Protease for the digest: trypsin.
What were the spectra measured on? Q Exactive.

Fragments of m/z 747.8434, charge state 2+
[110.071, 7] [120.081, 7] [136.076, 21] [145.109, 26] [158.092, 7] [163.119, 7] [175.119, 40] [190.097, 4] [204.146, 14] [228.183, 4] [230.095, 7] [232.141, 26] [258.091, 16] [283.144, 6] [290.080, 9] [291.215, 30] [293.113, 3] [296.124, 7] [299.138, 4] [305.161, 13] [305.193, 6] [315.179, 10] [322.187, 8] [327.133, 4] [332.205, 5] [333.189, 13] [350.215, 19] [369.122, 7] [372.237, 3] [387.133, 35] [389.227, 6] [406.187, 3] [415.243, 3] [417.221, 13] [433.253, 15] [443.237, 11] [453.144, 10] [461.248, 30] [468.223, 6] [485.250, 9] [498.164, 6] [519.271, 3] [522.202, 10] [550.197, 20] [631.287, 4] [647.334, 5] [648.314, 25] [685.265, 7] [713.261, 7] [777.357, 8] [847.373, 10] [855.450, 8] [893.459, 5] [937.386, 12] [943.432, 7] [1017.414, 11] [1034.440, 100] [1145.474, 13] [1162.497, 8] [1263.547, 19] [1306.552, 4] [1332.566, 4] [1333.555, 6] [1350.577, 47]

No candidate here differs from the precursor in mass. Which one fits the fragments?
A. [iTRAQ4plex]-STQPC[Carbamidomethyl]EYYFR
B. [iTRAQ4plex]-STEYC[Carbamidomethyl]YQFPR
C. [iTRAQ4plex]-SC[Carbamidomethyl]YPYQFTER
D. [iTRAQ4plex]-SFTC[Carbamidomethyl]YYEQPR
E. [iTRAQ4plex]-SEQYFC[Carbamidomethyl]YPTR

A ([iTRAQ4plex]-STQPC[Carbamidomethyl]EYYFR). b and y ion matches: 13 for A, 5 for B, 3 for C, 3 for D and 3 for E.

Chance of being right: 99%
Explained peaks: 175.119: y1 | 322.187: y2 | 485.250: y3 | 648.314: y4 | 777.357: y5 | 937.386: y6 | 1034.440: y7 | 1162.497: y8 | 1263.547: y9 | 232.141: b1 | 333.189: b2 | 461.248: b3 | 847.373: b6 | 158.092: y1-17 | 305.161: y2-17 | 468.223: y3-17 | 631.287: y4-17 | 1017.414: y7-17 | 1145.474: y8-17 | 315.179: b2-18 | 443.237: b3-18 | 204.146: a1 | 305.193: a2 | 433.253: a3 | 230.095: int(PC[Carbamidomethyl]-28) | 258.091: int(PC[Carbamidomethyl]) | 290.080: int(C[Carbamidomethyl]E) | 293.113: int(EY) | 299.138: int(YY-28) | 327.133: int(YY) | 369.122: int(PC[Carbamidomethyl]E-18) | 387.133: int(PC[Carbamidomethyl]E) | 453.144: int(C[Carbamidomethyl]EY) | 550.197: int(PC[Carbamidomethyl]EY) | 713.261: int(PC[Carbamidomethyl]EYY) | 120.081: imm F | 136.076: imm Y | 145.109: intact tag